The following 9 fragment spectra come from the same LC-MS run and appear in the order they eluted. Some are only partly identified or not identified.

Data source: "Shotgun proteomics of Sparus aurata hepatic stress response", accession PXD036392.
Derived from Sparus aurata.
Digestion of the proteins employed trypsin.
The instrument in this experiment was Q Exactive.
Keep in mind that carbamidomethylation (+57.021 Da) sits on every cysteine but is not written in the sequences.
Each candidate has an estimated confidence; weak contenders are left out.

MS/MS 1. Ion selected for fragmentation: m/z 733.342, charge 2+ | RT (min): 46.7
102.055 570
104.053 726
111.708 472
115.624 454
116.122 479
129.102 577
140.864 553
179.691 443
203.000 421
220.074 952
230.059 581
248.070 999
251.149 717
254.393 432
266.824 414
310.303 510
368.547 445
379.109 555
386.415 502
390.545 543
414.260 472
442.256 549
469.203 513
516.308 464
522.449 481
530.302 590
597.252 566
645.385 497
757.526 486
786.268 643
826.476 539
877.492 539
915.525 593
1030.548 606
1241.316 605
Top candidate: CSMGDAVQTGQALK [probable]
Elemental formula: C58H100N18O22S2
Assignments:
102.055 570 ?
104.053 726 imm M
111.708 472 ?
115.624 454 ?
116.122 479 ?
129.102 577 y1-H2O+
140.864 553 ?
179.691 443 ?
203.000 421 ?
220.074 952 a2+
230.059 581 b2-H2O+
248.070 999 b2+
251.149 717 ?
254.393 432 ?
266.824 414 ?
310.303 510 ?
368.547 445 ?
379.109 555 b3+
386.415 502 ?
390.545 543 ?
414.260 472 ?
442.256 549 ?
469.203 513 ?
516.308 464 y5+
522.449 481 ?
530.302 590 ?
597.252 566 ?
645.385 497 ?
757.526 486 ?
786.268 643 ?
826.476 539 y8-H2O+
877.492 539 ?
915.525 593 y9+
1030.548 606 y10+
1241.316 605 ?

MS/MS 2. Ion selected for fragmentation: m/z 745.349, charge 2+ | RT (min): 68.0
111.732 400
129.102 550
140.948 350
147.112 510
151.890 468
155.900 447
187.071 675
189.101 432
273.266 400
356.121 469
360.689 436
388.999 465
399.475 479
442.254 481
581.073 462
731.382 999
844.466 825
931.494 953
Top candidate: ADEDQSLGNWQVK [probable]
Elemental formula: C63H96N18O24
Assignments:
111.732 400 ?
129.102 550 y1-H2O+
140.948 350 ?
147.112 510 y1+
151.890 468 ?
155.900 447 ?
187.071 675 b2+
189.101 432 ?
273.266 400 ?
356.121 469 ?
360.689 436 ?
388.999 465 ?
399.475 479 ?
442.254 481 ?
581.073 462 ?
731.382 999 y6+
844.466 825 y7+
931.494 953 y8+

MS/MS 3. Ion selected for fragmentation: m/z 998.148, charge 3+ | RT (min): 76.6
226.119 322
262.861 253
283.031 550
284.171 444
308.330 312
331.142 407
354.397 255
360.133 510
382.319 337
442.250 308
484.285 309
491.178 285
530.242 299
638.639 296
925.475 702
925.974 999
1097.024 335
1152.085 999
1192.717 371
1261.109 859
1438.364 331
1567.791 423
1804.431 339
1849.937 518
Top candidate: AQCLGCPQEVPDNSEDLRGPLTASIHK [probable]
Elemental formula: C124H202N38O44S2
Assignments:
226.119 322 ?
262.861 253 ?
283.031 550 ?
284.171 444 y2+
308.330 312 ?
331.142 407 CLG internal
354.397 255 ?
360.133 510 b3+
382.319 337 ?
442.250 308 ?
484.285 309 y4+
491.178 285 CLGC internal
530.242 299 b5+
638.639 296 ?
925.475 702 y17++
925.974 999 y17++ isotope
1097.024 335 ?
1152.085 999 y21++
1192.717 371 y11+
1261.109 859 ?
1438.364 331 ?
1567.791 423 ?
1804.431 339 ?
1849.937 518 y17+

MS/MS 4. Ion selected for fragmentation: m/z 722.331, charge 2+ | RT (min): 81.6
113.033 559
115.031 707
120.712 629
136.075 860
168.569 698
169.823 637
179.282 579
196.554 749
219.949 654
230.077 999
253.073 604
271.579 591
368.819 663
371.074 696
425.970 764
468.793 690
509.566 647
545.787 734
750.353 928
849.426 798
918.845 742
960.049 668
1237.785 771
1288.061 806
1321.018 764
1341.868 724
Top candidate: DNYSTIHFFGDK [possible]
Assignments:
113.033 559 ?
115.031 707 ?
120.712 629 ?
136.075 860 imm Y
168.569 698 ?
169.823 637 ?
179.282 579 ?
196.554 749 ?
219.949 654 ?
230.077 999 b2+
253.073 604 ?
271.579 591 ?
368.819 663 ?
371.074 696 ?
425.970 764 ?
468.793 690 ?
509.566 647 ?
545.787 734 ?
750.353 928 y6+
849.426 798 ?
918.845 742 ?
960.049 668 ?
1237.785 771 ?
1288.061 806 ?
1321.018 764 ?
1341.868 724 ?

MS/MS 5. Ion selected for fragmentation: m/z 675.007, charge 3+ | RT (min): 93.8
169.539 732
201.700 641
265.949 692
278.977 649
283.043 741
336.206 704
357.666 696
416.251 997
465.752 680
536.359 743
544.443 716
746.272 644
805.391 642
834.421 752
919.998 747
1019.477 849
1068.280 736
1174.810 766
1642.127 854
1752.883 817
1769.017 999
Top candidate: RYPNVFGIGDCTNLPTAK [possible]
Assignments:
169.539 732 ?
201.700 641 ?
265.949 692 ?
278.977 649 ?
283.043 741 ?
336.206 704 ?
357.666 696 ?
416.251 997 y4+
465.752 680 b8-NH3++
536.359 743 ?
544.443 716 ?
746.272 644 ?
805.391 642 ?
834.421 752 b7+
919.998 747 ?
1019.477 849 y9+
1068.280 736 ?
1174.810 766 ?
1642.127 854 ?
1752.883 817 ?
1769.017 999 ?

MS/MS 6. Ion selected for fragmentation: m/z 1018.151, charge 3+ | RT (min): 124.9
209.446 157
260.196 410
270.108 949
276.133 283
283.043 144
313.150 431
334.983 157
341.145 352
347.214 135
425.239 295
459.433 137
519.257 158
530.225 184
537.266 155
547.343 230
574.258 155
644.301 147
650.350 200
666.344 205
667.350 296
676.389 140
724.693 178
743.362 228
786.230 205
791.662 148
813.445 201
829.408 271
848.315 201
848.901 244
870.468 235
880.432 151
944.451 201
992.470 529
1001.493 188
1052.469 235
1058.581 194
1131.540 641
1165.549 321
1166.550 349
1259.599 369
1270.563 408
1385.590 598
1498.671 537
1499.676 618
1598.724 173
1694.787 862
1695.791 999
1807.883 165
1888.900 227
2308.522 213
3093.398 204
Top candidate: GAFFGEGKEEIWLDDVQCTGHESSLLK [probable]
Elemental formula: C135H202N34O45S
Assignments:
209.446 157 ?
260.196 410 y2+
270.108 949 ?
276.133 283 b3+
283.043 144 ?
313.150 431 ?
334.983 157 ?
341.145 352 ?
347.214 135 ?
425.239 295 ?
459.433 137 ?
519.257 158 ?
530.225 184 WLDD internal
537.266 155 ?
547.343 230 y5+
574.258 155 ?
644.301 147 ?
650.350 200 ?
666.344 205 ?
667.350 296 ?
676.389 140 y6+
724.693 178 ?
743.362 228 ?
786.230 205 ?
791.662 148 ?
813.445 201 y7+
829.408 271 ?
848.315 201 ?
848.901 244 ?
870.468 235 y8+
880.432 151 ?
944.451 201 y16++
992.470 529 y17-NH3++
1001.493 188 ?
1052.469 235 b10+
1058.581 194 ?
1131.540 641 y10+
1165.549 321 b11+
1166.550 349 b11+ isotope
1259.599 369 y11+
1270.563 408 ?
1385.590 598 ?
1498.671 537 ?
1499.676 618 ?
1598.724 173 ?
1694.787 862 b15+
1695.791 999 b15+ isotope
1807.883 165 ?
1888.900 227 ?
2308.522 213 ?
3093.398 204 ?

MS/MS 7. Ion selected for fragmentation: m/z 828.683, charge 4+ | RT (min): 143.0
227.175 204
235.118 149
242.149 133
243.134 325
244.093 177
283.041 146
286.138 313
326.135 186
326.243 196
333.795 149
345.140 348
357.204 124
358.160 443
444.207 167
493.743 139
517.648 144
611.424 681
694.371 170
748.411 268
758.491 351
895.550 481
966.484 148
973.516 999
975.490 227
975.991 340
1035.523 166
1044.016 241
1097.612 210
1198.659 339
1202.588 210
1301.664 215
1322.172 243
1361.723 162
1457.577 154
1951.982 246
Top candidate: VILEDVAMLQIHPDQFTYTSDHFPIIIR [probable]
Elemental formula: C153H235N37O43S
Assignments:
227.175 204 IL internal
235.118 149 HP internal
242.149 133 LQ internal
243.134 325 LE internal
244.093 177 DQ internal
283.041 146 ?
286.138 313 DVA internal
326.135 186 ?
326.243 196 b3+
333.795 149 ?
345.140 348 ?
357.204 124 ?
358.160 443 LED internal
444.207 167 ?
493.743 139 ?
517.648 144 ?
611.424 681 y5+
694.371 170 ?
748.411 268 ?
758.491 351 y6+
895.550 481 y7+
966.484 148 y16-H2O++
973.516 999 ?
975.490 227 y16++
975.991 340 b17++
1035.523 166 ?
1044.016 241 y17++
1097.612 210 y9+
1198.659 339 y10+
1202.588 210 ?
1301.664 215 ?
1322.172 243 y22++
1361.723 162 y11+
1457.577 154 ?
1951.982 246 ?

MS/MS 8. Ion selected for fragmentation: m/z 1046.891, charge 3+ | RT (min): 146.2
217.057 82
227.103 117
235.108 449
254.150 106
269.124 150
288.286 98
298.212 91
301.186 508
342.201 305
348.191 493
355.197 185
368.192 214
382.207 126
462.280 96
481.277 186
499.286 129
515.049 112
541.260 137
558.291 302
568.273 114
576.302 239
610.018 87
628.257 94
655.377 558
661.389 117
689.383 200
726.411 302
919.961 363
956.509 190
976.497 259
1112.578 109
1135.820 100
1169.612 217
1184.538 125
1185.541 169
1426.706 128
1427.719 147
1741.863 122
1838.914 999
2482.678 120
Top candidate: SFLLDLLNATVIPSEVQENVTEAPEKPGK [probable]
Elemental formula: C140H228N34O47
Assignments:
217.057 82 ?
227.103 117 PE internal
235.108 449 b2+
254.150 106 ?
269.124 150 ?
288.286 98 ?
298.212 91 ?
301.186 508 y3+
342.201 305 LLD internal
348.191 493 b3+
355.197 185 y7-NH3++
368.192 214 ?
382.207 126 ?
462.280 96 ?
481.277 186 ?
499.286 129 ?
515.049 112 ?
541.260 137 PSEVQ internal
558.291 302 b5-H2O+
568.273 114 ?
576.302 239 b5+
610.018 87 ?
628.257 94 ?
655.377 558 y6+
661.389 117 a6+
689.383 200 b6+
726.411 302 y7+
919.961 363 y17++
956.509 190 y9+
976.497 259 y18++
1112.578 109 ?
1135.820 100 ?
1169.612 217 y11+
1184.538 125 ?
1185.541 169 ?
1426.706 128 y13+
1427.719 147 y13+ isotope
1741.863 122 y16+
1838.914 999 y17+
2482.678 120 ?

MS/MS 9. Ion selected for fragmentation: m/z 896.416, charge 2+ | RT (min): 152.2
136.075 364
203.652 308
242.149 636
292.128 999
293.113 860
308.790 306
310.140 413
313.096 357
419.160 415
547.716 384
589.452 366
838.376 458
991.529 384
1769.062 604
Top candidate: TSSFTQWIADTMLQY [possible]
Assignments:
136.075 364 imm Y
203.652 308 ?
242.149 636 ?
292.128 999 y2-H2O+
293.113 860 y2-NH3+
308.790 306 ?
310.140 413 y2+
313.096 357 ?
419.160 415 ADTM internal
547.716 384 ?
589.452 366 ?
838.376 458 b7+
991.529 384 ?
1769.062 604 ?